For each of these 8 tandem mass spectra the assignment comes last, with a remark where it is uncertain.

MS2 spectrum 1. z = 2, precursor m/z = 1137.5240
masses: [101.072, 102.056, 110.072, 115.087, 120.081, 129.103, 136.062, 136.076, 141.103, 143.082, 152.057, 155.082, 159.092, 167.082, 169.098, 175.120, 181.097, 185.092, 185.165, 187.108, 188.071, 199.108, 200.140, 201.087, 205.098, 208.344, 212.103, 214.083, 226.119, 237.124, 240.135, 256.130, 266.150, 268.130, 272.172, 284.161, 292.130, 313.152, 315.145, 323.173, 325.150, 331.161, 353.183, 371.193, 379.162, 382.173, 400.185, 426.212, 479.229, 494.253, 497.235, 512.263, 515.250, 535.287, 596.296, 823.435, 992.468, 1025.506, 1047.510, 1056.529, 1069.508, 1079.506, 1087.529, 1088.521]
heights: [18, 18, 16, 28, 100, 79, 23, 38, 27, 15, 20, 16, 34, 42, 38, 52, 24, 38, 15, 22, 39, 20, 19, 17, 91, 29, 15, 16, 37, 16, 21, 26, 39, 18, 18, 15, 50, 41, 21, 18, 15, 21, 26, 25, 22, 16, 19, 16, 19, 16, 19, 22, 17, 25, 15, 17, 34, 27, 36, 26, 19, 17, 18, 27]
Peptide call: no peptide assigned

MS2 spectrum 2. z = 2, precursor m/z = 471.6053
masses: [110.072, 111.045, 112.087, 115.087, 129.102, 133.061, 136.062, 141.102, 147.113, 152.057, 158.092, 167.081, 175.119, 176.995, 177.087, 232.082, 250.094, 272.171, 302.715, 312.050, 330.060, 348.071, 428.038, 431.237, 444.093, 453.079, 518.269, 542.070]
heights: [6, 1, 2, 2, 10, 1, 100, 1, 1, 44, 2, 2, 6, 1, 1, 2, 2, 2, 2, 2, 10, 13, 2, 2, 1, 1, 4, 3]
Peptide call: no peptide assigned

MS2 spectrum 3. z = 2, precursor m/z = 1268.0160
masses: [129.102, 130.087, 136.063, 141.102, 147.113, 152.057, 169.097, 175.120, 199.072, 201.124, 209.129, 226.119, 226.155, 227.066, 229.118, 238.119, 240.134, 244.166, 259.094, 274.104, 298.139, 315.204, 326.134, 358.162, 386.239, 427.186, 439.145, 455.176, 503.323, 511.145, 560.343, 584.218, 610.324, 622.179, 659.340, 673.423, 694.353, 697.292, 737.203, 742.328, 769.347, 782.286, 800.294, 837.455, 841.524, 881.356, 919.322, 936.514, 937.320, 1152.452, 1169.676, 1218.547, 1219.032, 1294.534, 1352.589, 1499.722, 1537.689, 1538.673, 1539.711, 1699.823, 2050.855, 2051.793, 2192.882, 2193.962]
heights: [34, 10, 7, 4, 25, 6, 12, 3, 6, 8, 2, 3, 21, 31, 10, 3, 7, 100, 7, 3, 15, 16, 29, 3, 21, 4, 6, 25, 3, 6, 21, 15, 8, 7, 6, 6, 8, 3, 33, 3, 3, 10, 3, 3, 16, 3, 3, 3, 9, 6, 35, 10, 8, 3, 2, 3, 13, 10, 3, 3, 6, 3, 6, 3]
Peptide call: none found

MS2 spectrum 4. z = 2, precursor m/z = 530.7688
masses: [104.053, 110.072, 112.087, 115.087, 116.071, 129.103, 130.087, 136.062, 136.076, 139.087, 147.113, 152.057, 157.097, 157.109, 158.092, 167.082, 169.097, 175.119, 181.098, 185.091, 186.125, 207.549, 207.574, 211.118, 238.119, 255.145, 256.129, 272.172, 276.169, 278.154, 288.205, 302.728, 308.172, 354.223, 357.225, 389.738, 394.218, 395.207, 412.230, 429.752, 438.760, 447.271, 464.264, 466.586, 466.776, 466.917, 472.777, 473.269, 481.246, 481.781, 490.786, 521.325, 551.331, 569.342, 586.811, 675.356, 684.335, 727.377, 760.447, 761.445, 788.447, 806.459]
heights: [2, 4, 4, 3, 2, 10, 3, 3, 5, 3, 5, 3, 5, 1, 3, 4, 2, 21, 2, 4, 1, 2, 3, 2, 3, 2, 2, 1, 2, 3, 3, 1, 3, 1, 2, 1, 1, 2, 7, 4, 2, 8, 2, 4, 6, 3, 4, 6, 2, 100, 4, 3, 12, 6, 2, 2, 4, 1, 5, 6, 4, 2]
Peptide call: SPARPPS[Phospho]LR
Confidence: 95%
Theoretical neutral mass: 1059.5226 Da
From protein: Involucrin repeat protein (NCU02793, V5IRA6)
Peak assignments:
112.087: immonium R-NH3
157.097: a2+
157.109: y1-H2O+
158.092: y1-NH3+
167.082: b2-H2O+
169.097: internal PA
175.119: y1+
185.091: b2+
238.119: b3-H2O+
255.145: b5++
256.129: b3+
276.169: y5-H3PO4++
288.205: y2+
354.223: y6-H3PO4++
357.225: y3-H3PO4+
389.738: y7-H3PO4++
394.218: b4-H2O+
395.207: b4-NH3+
412.230: b4+
481.781: prec-H3PO4++
551.331: y5-H3PO4+
675.356: b7-H3PO4+
788.447: b8-H3PO4+

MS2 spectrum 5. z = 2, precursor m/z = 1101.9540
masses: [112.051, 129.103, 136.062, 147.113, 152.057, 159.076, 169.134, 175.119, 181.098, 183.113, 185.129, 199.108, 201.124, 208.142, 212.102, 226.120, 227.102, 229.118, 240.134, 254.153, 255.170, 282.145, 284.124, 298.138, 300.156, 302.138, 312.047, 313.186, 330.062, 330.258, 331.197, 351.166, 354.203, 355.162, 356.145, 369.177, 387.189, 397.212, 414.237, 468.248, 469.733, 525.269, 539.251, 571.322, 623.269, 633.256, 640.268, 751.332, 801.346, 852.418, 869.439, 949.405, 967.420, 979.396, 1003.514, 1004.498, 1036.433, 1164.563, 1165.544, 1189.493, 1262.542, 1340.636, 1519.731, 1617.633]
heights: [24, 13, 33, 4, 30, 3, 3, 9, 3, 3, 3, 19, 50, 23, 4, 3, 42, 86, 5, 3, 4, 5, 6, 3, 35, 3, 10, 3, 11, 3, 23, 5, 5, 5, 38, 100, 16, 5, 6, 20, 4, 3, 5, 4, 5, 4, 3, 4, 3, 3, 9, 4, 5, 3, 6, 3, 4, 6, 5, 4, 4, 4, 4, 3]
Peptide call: none found

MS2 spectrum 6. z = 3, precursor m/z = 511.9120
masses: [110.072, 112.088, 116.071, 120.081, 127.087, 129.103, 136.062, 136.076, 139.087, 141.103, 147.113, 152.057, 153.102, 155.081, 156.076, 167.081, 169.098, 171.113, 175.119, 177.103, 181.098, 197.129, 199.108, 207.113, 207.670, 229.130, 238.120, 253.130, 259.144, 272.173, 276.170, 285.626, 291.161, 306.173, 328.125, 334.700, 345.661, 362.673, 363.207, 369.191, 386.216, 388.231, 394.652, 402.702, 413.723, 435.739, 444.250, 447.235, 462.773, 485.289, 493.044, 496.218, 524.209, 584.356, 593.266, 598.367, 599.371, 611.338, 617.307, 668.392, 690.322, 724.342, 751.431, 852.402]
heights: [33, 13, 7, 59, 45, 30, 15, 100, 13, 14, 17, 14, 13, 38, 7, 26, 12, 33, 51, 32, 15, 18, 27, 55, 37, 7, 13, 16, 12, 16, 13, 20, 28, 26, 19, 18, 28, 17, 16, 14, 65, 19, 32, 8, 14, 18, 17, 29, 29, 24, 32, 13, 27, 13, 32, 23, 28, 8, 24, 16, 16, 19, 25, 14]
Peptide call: RGPSAS[Phospho]ADQVVPGGR
Confidence: 60%
Runners-up: RGPS[Phospho]ASADQVVPGGR [20%]; other [20%]
Peak assignments (first sequence):
112.088: immonium R-NH3
175.119: y1+
362.673: b8-H3PO4++
369.191: y4-NH3+
386.216: y4+
485.289: y5+
584.356: y6+
724.342: b8-H3PO4+
852.402: b9-H3PO4+

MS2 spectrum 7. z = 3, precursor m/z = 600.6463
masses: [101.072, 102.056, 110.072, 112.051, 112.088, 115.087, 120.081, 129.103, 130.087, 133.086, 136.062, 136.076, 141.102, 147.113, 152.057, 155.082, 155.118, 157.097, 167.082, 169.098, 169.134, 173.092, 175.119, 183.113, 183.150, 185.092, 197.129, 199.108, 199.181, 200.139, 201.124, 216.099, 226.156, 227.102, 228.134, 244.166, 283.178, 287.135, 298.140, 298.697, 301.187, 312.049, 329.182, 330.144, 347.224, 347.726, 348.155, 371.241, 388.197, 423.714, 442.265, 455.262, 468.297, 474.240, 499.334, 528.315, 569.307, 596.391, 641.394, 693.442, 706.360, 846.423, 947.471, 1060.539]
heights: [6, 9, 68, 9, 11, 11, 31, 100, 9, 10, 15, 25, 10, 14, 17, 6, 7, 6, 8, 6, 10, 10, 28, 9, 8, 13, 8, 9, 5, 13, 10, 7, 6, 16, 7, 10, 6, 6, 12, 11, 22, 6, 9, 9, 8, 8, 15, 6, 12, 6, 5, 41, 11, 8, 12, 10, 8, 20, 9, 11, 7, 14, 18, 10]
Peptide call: no reliable match

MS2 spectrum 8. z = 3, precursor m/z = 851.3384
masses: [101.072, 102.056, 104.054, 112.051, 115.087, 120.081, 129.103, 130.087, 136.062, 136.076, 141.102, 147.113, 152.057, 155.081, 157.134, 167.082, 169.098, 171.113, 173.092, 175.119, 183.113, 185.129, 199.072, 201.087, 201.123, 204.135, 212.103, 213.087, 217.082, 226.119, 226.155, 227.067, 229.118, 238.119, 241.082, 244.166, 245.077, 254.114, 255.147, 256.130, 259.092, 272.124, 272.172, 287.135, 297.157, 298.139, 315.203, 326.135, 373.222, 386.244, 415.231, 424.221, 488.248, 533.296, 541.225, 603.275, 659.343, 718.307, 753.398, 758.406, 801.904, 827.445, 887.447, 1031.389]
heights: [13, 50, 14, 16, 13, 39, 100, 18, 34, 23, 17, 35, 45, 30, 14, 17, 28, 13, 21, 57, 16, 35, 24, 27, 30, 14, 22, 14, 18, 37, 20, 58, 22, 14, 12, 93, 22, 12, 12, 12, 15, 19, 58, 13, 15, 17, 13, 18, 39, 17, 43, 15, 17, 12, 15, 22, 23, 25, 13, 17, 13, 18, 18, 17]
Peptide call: no reliable match

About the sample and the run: Sampled organism(s): Neurospora crassa. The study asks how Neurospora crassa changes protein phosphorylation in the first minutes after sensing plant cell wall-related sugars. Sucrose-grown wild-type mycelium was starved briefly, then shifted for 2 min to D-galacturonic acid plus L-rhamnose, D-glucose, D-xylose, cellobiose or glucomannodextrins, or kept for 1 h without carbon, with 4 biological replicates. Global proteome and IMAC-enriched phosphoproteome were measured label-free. Peptides were generated by digestion with trypsin. Acquisition was done on Q Exactive.